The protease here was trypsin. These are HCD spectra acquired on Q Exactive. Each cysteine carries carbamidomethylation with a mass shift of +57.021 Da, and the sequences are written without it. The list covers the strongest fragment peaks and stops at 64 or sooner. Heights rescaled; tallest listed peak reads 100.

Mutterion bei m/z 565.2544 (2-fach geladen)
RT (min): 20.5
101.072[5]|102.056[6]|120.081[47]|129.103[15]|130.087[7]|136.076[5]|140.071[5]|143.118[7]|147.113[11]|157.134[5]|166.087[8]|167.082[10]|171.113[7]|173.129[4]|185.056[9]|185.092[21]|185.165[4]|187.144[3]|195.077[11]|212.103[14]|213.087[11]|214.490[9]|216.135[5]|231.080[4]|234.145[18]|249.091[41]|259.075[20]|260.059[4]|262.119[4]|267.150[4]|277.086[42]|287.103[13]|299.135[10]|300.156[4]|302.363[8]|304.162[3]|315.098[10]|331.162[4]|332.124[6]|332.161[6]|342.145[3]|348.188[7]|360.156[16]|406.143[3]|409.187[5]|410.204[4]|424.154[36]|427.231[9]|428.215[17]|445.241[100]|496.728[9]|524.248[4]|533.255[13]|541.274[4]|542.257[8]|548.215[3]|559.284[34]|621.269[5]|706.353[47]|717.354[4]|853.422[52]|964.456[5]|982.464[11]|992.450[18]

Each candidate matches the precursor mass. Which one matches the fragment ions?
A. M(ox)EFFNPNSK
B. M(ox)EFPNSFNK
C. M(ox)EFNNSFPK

A
Matched b and y ions: 10 for A, 6 for B and 6 for C.

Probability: 0.99
Peak annotations:
mz,ion
102.056,immonium E
120.081,immonium F
129.103,y1-H2O
130.087,y1-NH3
147.113,y1
212.103,int. NP
213.087,b2-CH4SO
216.135,y2-H2O
234.145,y2
249.091,a2
259.075,b2-H2O
262.119,int. FN
277.086,b2
299.135,int. PNS
331.162,y3-NH3
348.188,y3
360.156,b3-CH4SO
406.143,b3-H2O
409.187,int. FFN
424.154,b3
427.231,y4-H2O
428.215,y4-NH3
445.241,y4
533.255,precursor-CH4SO(2+)
541.274,y5-H2O
542.257,y5-NH3
559.284,y5
621.269,b5-CH4SO
706.353,y6
853.422,y7
964.456,y8-H2O
982.464,y8